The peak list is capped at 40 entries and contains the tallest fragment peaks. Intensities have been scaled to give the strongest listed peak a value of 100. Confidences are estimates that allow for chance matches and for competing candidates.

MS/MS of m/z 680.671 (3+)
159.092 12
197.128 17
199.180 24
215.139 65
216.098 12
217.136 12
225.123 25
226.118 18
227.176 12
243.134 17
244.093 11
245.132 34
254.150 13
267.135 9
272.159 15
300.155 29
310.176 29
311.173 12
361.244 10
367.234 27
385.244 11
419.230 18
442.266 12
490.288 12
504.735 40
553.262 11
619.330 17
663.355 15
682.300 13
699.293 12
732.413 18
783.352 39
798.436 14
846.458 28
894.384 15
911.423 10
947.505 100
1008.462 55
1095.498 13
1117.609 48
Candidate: LLNTLQDFSPQTEQDYK
Estimated confidence: secure, 99%
Mods: none
Explained intensity: 32%
Bonds covered: 9 of 16
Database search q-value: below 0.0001
From protein: Leucine--tRNA ligase subunit beta (leuS', O67646)
Taxon: Aquifex aeolicus
Peak identities: a2+ 199.180 | b2+ 227.176 | y2+ 310.176 | b4+ 442.266 | y8++ 504.735 | y4+ 553.262 | y5+ 682.300 | internal-PQTEQD 699.293 | y6+ 783.352 | b7+ 798.436 | y7-NH3+ 894.384 | y8+ 1008.462 | y9+ 1095.498

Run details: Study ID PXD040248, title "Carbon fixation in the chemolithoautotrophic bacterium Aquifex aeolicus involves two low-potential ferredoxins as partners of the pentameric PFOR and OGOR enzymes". The sample was prepared from Aquifex aeolicus. The sample: strain: VF5; material: cells; medium: SME mineral medium with thiosulfate under H2/CO2; time: late exponential phase; extract: total protein extract (5% SDS), S-Trap digestion. The proteins had been digested by trypsin. Data were collected with HCD fragmentation on Q Exactive.